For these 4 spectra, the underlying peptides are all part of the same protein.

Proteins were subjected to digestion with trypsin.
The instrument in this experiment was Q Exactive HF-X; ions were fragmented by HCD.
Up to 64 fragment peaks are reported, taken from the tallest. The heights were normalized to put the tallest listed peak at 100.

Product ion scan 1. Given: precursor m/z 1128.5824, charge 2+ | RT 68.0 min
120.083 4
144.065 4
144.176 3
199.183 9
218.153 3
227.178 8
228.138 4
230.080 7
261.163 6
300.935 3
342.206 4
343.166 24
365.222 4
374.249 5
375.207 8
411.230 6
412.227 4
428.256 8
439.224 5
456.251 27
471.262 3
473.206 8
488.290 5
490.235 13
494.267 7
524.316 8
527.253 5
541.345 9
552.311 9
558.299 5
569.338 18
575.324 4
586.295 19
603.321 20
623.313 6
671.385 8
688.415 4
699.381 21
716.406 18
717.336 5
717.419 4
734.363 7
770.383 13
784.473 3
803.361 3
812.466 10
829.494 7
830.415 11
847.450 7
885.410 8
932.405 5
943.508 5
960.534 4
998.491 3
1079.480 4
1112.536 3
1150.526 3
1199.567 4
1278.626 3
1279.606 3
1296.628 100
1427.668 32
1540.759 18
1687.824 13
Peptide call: IIDNLFLMPSNIDFEEFAK 0.99
Peak labels: 120.08 is imm F, 199.18 is a2, 218.15 is y2, 227.18 is b2, 228.14 is internal NL, 230.08 is internal DN, 261.16 is internal LF, 342.21 is b3, 343.17 is internal IDN, 365.22 is y3, 374.25 is internal LFL, 375.21 is internal NLF, 412.23 is internal PSNI, 428.26 is a4, 439.22 is b4-17, 456.25 is b4, 488.29 is internal NLFL, 490.24 is internal DNLF, 494.27 is y4, 527.25 is internal PSNID, 552.31 is b5-17, 569.34 is b5, 623.31 is y5, 688.42 is a6, 699.38 is b6-17, 716.41 is b6, 770.38 is y6, 812.47 is b7-17, 829.49 is b7, 885.41 is y7, 943.51 is b8-17, 960.53 is b8, 998.49 is y8, 1112.54 is y9, 1199.57 is y10, 1278.63 is y11-18, 1279.61 is y11-17, 1296.63 is y11, 1427.67 is y12, 1540.76 is y13, 1687.82 is y14

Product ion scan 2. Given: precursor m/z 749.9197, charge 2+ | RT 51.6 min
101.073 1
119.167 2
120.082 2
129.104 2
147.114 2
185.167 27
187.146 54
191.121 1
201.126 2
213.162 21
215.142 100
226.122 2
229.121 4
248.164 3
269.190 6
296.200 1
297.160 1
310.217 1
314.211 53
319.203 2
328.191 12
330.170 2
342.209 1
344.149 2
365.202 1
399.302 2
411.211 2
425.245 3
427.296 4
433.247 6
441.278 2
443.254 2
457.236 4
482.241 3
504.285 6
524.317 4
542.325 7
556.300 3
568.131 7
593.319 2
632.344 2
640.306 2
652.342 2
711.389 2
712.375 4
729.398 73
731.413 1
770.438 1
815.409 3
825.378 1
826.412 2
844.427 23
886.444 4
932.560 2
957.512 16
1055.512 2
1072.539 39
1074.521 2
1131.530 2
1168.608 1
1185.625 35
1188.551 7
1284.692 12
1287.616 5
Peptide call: TLVIDLDPQANATK 0.99
Peak labels: 101.07 is imm Q, 129.10 is y1-18, 147.11 is y1, 187.15 is a2, 201.13 is internal ID-28, 215.14 is b2, 226.12 is internal PQ, 229.12 is internal ID, 248.16 is y2, 296.20 is b3-18, 297.16 is internal PQA, 314.21 is b3, 319.20 is y3, 328.19 is internal VID, 342.21 is internal IDL, 344.15 is internal DLD, 365.20 is y7^2+, 399.30 is a4, 427.30 is b4, 433.25 is y4, 441.28 is internal LVID, 457.24 is internal IDLD, 482.24 is internal PQANA, 504.29 is y5, 524.32 is b5-18, 542.33 is b5, 593.32 is y11^2+, 632.34 is y6, 711.39 is y7-18, 712.38 is y7-17, 729.40 is y7, 770.44 is b7, 826.41 is y8-18, 844.43 is y8, 957.51 is y9, 1055.51 is y10-17, 1072.54 is y10, 1168.61 is y11-17, 1185.63 is y11, 1284.69 is y12
Further peaks fit a co-eluting peptide: VIVGGGMAYTFDAAK, charge 2, m/z 750.39; its peaks: 213.16 is b2, 652.34 is y6, 815.41 is y7, 886.44 is y8, 1131.53 is y11, 1188.55 is y12, 1287.62 is y13

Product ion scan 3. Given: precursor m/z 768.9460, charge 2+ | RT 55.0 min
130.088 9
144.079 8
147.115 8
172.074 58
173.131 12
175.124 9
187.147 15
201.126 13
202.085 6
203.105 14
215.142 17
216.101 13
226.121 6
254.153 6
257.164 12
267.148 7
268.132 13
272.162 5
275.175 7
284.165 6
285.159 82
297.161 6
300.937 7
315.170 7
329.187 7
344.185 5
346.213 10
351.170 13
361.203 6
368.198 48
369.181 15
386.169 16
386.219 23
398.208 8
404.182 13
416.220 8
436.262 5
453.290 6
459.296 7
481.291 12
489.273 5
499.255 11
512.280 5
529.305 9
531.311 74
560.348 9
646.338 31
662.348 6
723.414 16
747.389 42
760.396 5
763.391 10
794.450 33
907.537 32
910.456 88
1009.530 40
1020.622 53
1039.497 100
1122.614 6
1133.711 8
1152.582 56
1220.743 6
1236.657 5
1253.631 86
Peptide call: TTNSILIAYTLAQK 0.99
Peak labels: 130.09 is y1-17, 147.12 is y1, 203.11 is b2, 257.16 is y2-18, 275.18 is y2, 297.16 is internal NSI-18, 315.17 is internal NSI, 329.19 is y3-17, 346.21 is y3, 386.17 is b4-18, 404.18 is b4, 459.30 is y4, 499.26 is b5-18, 560.35 is y5, 723.41 is y6, 794.45 is y7, 907.54 is y8, 1020.62 is y9, 1133.71 is y10, 1220.74 is y11
Further peaks fit a co-eluting peptide: SLTNIVFTTGDLEK, charge 2, m/z 769.42; its peaks: 201.13 is b2, 416.22 is b4, 529.31 is b5, 662.35 is y6, 763.39 is y7, 1009.53 is y9, 1122.61 is y10, 1236.66 is y11

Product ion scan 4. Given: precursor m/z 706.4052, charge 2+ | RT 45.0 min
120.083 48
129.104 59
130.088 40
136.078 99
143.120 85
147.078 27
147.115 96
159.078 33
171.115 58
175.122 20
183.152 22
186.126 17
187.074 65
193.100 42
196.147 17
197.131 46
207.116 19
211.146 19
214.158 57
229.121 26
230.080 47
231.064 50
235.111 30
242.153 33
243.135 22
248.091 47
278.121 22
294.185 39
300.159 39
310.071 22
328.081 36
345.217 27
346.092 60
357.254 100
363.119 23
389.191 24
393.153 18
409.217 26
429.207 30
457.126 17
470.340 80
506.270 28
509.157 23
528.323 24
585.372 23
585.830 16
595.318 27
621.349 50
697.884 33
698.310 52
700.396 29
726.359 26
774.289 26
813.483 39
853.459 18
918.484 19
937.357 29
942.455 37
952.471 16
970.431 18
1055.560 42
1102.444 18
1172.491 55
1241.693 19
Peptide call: GIADNKIDDLPIK 0.99
Peak labels: 129.10 is y1-18, 130.09 is y1-17, 143.12 is a2, 147.12 is y1, 171.12 is b2, 214.16 is a3, 242.15 is b3, 300.16 is internal IAD, 357.25 is y3, 470.34 is y4, 585.37 is y5, 585.83 is y10^2+, 621.35 is y11^2+, 697.88 is prec-17^2+, 700.40 is y6, 813.48 is y7, 1055.56 is b10, 1241.69 is y11
Further peaks fit a co-eluting peptide: QISDDEMSVDFK, charge 2, m/z 707.32; its peaks: 294.19 is y2, 595.32 is y5, 726.36 is y6, 970.43 is y8, 1172.49 is y10

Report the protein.
Replication-associated protein (C122C_0155, A0ABM9V4Y4, Leuconostoc gasicomitatum).

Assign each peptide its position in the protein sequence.
TTNSILIAYTLAQK (25-38), TLVIDLDPQANATK (42-55), GIADNKIDDLPIK (79-91), IIDNLFLMPSNIDFEEFAK (92-110).

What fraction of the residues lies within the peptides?
Coverage = 60/279 residues = 22%.